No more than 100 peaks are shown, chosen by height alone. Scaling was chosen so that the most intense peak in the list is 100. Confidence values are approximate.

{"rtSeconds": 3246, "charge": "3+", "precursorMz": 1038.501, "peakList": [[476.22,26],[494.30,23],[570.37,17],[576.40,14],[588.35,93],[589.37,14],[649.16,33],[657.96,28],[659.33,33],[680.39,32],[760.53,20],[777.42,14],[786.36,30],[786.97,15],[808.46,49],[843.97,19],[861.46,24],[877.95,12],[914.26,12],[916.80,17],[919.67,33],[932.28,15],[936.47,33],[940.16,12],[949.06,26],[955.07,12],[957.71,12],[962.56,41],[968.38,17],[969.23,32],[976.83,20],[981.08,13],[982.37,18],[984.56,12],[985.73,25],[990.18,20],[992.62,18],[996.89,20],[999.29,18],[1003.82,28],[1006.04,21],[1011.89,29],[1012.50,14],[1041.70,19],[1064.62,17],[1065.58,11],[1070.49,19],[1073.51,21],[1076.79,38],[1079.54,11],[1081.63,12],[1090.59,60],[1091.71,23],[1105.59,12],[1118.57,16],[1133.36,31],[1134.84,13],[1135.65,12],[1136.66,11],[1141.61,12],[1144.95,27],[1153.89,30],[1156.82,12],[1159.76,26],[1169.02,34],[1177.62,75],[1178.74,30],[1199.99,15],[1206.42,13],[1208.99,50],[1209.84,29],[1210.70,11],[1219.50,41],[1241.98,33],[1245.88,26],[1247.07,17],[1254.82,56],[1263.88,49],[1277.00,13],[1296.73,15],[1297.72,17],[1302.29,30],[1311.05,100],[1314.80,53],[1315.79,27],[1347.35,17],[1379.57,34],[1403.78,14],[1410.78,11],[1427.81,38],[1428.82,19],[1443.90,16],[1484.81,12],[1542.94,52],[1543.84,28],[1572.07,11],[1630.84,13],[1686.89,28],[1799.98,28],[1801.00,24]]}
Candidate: (+27.99)-AAVSHWQQQSYLDSGIHSGATTTAPSLSGK
Match confidence: fair, 75%
Runners-up: AAVS(+27.99)HWQQQSYLDSGIHSGATTTAPSLSGK [speculative, 5%]
Observed mass: 3112.481 Da
Fragment ions (best match):
494.30: b5
570.37: y6-H2O
576.40: b10 2+
588.35: y6
589.37: y6 M+1
657.96: b11 2+ or y14 2+
659.33: y7
680.39: b6
760.53: y8
786.36: y17 2+
808.46: b7
843.97: b15 2+ or y18 2+
861.46: y9
936.47: b8
962.56: y10
969.23: b17 2+
1012.50: b18 2+
1064.62: b9
1065.58: b9 M+1
1076.79: b20 2+
1090.59: y12
1091.71: y12 M+1
1153.89: y23 2+
1177.62: y13
1178.74: y13 M+1
1254.82: b24-H2O 2+
1263.88: b24 2+
1296.73: y14-H2O
1297.72: y14-NH3
1311.05: y25 2+
1314.80: y14
1315.79: y14 M+1
1379.57: y26 2+
1410.78: y15-NH3 or b12-NH3
1427.81: y15
1428.82: y15 M+1
1484.81: y16
1686.89: y18 or b15
1799.98: y19 or b16

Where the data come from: Organisms in this study: Mus musculus and Rattus norvegicus. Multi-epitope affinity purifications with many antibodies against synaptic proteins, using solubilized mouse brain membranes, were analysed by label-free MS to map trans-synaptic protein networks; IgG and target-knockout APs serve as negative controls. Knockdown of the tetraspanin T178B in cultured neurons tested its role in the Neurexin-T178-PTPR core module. Brain or neuron membrane fractions solubilized in CL-91, affinity-purified, run briefly on SDS-PAGE, lanes cut in two sections, in-gel trypsin digest; nanoLC C18, acetic acid/acetonitrile gradient, Orbitrap Elite (CID top10) or Q Exactive HF-X (HCD top25), positive mode. Recorded for this sample: material: brain membrane fraction; treatment: affinity purification with anti-RTN4R; method: Orbitrap Elite, CID top10. Proteolytic enzyme: trypsin. Fragment tolerance: 0.5 m/z.